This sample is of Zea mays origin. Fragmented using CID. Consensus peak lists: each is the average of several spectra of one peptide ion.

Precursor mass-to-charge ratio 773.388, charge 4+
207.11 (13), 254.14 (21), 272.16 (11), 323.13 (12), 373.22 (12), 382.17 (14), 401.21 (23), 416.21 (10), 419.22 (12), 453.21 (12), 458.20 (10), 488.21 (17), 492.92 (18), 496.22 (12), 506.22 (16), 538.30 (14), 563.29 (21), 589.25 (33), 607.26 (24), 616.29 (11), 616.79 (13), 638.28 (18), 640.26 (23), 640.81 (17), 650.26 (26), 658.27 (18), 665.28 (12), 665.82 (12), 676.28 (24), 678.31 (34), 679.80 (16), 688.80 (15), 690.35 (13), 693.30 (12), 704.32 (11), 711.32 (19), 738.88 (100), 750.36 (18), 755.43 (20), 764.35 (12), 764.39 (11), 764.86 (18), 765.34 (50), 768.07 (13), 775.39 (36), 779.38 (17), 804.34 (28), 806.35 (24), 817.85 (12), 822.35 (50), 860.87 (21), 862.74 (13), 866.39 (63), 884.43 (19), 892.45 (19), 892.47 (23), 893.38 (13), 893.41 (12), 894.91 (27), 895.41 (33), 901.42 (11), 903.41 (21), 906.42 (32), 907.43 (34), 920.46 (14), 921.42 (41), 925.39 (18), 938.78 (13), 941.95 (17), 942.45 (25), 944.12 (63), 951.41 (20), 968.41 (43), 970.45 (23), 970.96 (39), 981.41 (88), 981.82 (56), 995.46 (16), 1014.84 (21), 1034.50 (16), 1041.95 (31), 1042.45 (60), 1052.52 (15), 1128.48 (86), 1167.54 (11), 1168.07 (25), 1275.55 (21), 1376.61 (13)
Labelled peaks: y13++ (738.88), y26+++ (944.12), y27+++ (981.82), y18++ isotope (970.96), y25+++ (906.42), y22++ (1168.07), y17++ isotope (942.45), y8 (892.47), y18++ (970.45), y7 (755.43), y16++ (884.43), b8-H2O (892.45), y13+++ (492.92), y17++ (941.95), y11++ (640.81), int. VLDC(cam) (488.21), b21+++ (779.38), y9-H2O (1034.50), y9 (1052.52), y24+++ (862.74), y12++ (690.35), int. IMNH (496.22), b8-NH3 (893.41), y10 (1167.54)
Sequence: FIIMNHPGQIGN(deam)GYAPVLDC(cam)HTSHIAVK [99%]
Modifications: deamidation on N12 and carbamidomethylation on C20 | Chemical formula: C138H212N38O39S2 | Intensity explained: 29% | Bonds covered: 15 of 27 | Residues whose order the peaks leave open: N5-H6, P7-I10, G13-A15, T22-K28